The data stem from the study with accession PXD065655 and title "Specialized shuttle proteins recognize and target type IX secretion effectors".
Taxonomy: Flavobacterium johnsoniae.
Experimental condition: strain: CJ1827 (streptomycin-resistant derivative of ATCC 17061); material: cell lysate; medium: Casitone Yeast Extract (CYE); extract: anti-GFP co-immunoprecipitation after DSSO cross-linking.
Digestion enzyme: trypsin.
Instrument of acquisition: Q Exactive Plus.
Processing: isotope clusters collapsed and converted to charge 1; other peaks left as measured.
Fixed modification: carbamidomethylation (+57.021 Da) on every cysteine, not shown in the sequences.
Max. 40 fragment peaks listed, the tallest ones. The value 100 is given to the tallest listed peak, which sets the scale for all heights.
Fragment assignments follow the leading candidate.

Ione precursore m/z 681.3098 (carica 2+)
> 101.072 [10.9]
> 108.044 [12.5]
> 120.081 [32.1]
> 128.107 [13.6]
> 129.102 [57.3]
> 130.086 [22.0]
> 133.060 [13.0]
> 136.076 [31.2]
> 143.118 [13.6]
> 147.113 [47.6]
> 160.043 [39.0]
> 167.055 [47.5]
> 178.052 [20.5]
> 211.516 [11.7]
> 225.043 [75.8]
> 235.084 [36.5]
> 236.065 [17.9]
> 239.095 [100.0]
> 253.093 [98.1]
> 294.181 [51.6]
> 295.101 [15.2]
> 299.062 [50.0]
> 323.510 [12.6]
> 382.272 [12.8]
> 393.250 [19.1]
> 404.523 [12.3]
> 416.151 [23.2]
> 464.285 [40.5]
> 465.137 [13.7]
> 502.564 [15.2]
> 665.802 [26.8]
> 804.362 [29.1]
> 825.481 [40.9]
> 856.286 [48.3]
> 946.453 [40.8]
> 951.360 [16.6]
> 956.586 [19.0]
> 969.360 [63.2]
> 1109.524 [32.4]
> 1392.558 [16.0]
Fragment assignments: 147.113 [y1 +K], 294.181 [y2 +F], 393.250 [y3 +V], 1109.524 [y9], 253.093 [b2 +DH], 856.286 [b7], 969.360 [b8 +I], 129.102 [y1-18], 130.086 [y1-17], 235.084 [b2-18], 951.360 [b8-18], 120.081 [imm(F)], 136.076 [imm(Y)]
Peptide matches:
#1 DHYN(-nh3)NNDIVFK (prob. 25%)
#2 DHYNN(-nh3)NDIVFK (prob. 25%)
#3 DHYNNN(-nh3)DIVFK (prob. 25%)
Precursor neutral mass: 1360.605 Da